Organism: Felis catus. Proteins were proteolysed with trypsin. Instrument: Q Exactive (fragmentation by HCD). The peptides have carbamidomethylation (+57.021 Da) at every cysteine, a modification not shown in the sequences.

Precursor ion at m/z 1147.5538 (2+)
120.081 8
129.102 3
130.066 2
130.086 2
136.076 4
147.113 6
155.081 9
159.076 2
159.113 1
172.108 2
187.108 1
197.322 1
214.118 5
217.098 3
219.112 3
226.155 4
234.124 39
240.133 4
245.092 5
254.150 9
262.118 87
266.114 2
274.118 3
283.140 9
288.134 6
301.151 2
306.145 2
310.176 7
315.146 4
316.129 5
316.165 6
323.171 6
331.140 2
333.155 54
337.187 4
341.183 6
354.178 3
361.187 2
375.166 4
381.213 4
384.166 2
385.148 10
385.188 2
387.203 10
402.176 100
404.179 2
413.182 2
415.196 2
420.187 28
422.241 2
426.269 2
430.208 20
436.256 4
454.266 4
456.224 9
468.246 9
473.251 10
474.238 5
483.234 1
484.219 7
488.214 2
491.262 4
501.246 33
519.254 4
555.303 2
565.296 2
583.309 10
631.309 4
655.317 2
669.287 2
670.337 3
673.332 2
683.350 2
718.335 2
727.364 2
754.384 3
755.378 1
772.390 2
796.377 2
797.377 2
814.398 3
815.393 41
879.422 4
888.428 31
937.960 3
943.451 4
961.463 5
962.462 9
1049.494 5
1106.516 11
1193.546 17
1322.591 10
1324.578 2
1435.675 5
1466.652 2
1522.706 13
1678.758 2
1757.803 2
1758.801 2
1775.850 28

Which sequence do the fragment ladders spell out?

Precursor neutral mass is 2293.093 Da (m/z 1147.5538, charge state 2+).

y-ion series, C-terminus onward, starting at 19.018 (water plus a proton):
y1 147.113: +128.095 = K
y2 310.176: +163.063 = Y
y3 381.213: +71.037 = A
y4 468.246: +87.033 = S
y5 631.309: +163.063 = Y
y6 718.335: +87.026 = S
y7 815.393: +97.058 = P
y8 962.462: +147.069 = F
y9 1049.494: +87.032 = S
y10 1106.516: +57.022 = G
y11 1193.546: +87.030 = S
y12 1322.591: +129.045 = E
y13 1435.675: +113.084 = L/I
y14 1522.706: +87.031 = S
y? 1775.850: +253.144 = possibly P + R (order not shown)
Whole peptide (MH+) minus the last y ion: 518.25 = residues left unassigned

b ions, from the N-terminus, starting at a proton (1.007):
b2 262.118: +261.111 = possibly F + N (order not shown)
b3 333.155: +71.037 = A
b4 420.187: +87.032 = S
b5 519.254: +99.067 = V
b7 673.332: +154.078 = possibly G + P (order not shown)

The complement of y 1522.706 lies 99.07 from b 673.332: V

Partial sequence: [gap 261.111]ASV[gap 154.078]VSLESGSFPSYSAYK. Mass does not tell L from I, so L stands for either.

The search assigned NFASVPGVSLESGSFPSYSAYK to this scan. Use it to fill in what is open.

Gap 261.111 -> NF (261.111)
Gap 154.078 -> PG (154.074)
Peptide mass: 2293.090 Da (calculated).

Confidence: 0.99
Peak labels: 120.081 -> imm(F); 129.102 -> y1-H2O; 130.086 -> y1-NH3; 136.076 -> imm(Y); 147.113 -> y1; 155.081 -> PG internal; 159.076 -> AS internal; 159.113 -> SV-CO internal; 187.108 -> SV internal; 219.112 -> FA internal; 234.124 -> a2; 245.092 -> b2-NH3; 254.150 -> VPG internal; 262.118 -> b2; 288.134 -> FAS-H2O internal; 306.145 -> FAS internal; 310.176 -> y2; 315.146 -> b3-H2O; 316.129 -> b3-NH3; 333.155 -> b3; 341.183 -> SVPG internal; 381.213 -> y3; 402.176 -> b4-H2O; 420.187 -> b4; 454.266 -> PGVSL internal; 468.246 -> y4; 491.262 -> a5; 501.246 -> b5-H2O; 519.254 -> b5; 583.309 -> PGVSLE internal; 631.309 -> y5; 655.317 -> b7-H2O; 669.287 -> PSYSAY internal; 673.332 -> b7; 718.335 -> y6; 754.384 -> b8-H2O; 755.378 -> b8-NH3; 797.377 -> y7-H2O; 815.393 -> y7; 879.422 -> y17-H2O(2+); 888.428 -> y17(2+); 937.960 -> y18(2+); 962.462 -> y8; 1049.494 -> y9; 1106.516 -> y10; 1193.546 -> y11; 1322.591 -> y12; 1435.675 -> y13; 1522.706 -> y14; 1775.850 -> y17